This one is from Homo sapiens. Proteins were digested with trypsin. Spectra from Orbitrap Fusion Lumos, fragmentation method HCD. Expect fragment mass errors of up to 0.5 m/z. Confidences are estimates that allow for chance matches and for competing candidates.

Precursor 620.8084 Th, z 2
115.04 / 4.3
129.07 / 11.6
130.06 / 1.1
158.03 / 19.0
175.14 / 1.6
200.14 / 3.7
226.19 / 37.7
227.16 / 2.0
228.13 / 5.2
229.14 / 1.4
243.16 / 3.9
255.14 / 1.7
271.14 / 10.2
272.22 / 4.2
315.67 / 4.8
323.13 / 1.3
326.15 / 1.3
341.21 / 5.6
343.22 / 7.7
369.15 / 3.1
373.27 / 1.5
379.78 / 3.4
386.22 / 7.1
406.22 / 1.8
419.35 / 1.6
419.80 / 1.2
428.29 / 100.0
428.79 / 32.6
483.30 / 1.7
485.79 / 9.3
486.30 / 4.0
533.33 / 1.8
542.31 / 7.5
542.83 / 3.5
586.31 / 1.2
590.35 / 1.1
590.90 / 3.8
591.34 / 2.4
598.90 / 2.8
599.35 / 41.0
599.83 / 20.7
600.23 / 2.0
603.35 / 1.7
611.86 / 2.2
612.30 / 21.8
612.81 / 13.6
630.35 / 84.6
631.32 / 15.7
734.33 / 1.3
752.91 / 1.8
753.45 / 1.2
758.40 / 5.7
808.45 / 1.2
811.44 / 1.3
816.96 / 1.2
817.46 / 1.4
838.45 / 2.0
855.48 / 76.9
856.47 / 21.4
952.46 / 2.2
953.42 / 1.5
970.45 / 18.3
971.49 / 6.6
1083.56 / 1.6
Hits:
#1 (carb)-NIDPKPC(cam)TPR 0.90
Mods: carbamylation on the N-terminus and carbamidomethylation on C7; Formula: C51H85N17O17S; Precursor mass error: -0.6 ppm; Bond coverage: 8 of 9; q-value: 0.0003; Taxon: Homo sapiens; Observed mass: 1239.602 Da; Order not shown by the fragments: P6-C7
Fragment ions:
115.04 / 4.3 [none]
129.07 / 11.6 [none]
130.06 / 1.1 [none]
158.03 / 19.0 [b1]
175.14 / 1.6 [y1]
200.14 / 3.7 [none]
226.19 / 37.7 [none]
227.16 / 2.0 [none]
228.13 / 5.2 [none]
229.14 / 1.4 [none]
243.16 / 3.9 [a2]
255.14 / 1.7 [none]
271.14 / 10.2 [b2]
272.22 / 4.2 [y2]
315.67 / 4.8 [y5^2]
323.13 / 1.3 [none]
326.15 / 1.3 [none]
341.21 / 5.6 [none]
343.22 / 7.7 [none]
369.15 / 3.1 [b3-17]
373.27 / 1.5 [y3]
379.78 / 3.4 [y6^2]
386.22 / 7.1 [b3]
406.22 / 1.8 [none]
419.35 / 1.6 [none]
419.80 / 1.2 [none]
428.29 / 100.0 [y7^2]
428.79 / 32.6 [none]
483.30 / 1.7 [none]
485.79 / 9.3 [y8^2]
486.30 / 4.0 [none]
533.33 / 1.8 [none]
542.31 / 7.5 [y9^2]
542.83 / 3.5 [none]
586.31 / 1.2 [none]
590.35 / 1.1 [none]
590.90 / 3.8 [none]
591.34 / 2.4 [none]
598.90 / 2.8 [none]
599.35 / 41.0 [none]
599.83 / 20.7 [none]
600.23 / 2.0 [none]
603.35 / 1.7 [none]
611.86 / 2.2 [p-18^2]
612.30 / 21.8 [none]
612.81 / 13.6 [none]
630.35 / 84.6 [y5]
631.32 / 15.7 [y5 M+1]
734.33 / 1.3 [none]
752.91 / 1.8 [none]
753.45 / 1.2 [none]
758.40 / 5.7 [y6]
808.45 / 1.2 [none]
811.44 / 1.3 [none]
816.96 / 1.2 [none]
817.46 / 1.4 [none]
838.45 / 2.0 [none]
855.48 / 76.9 [y7]
856.47 / 21.4 [y7 M+1]
952.46 / 2.2 [none]
953.42 / 1.5 [none]
970.45 / 18.3 [y8]
971.49 / 6.6 [y8 M+1]
1083.56 / 1.6 [none]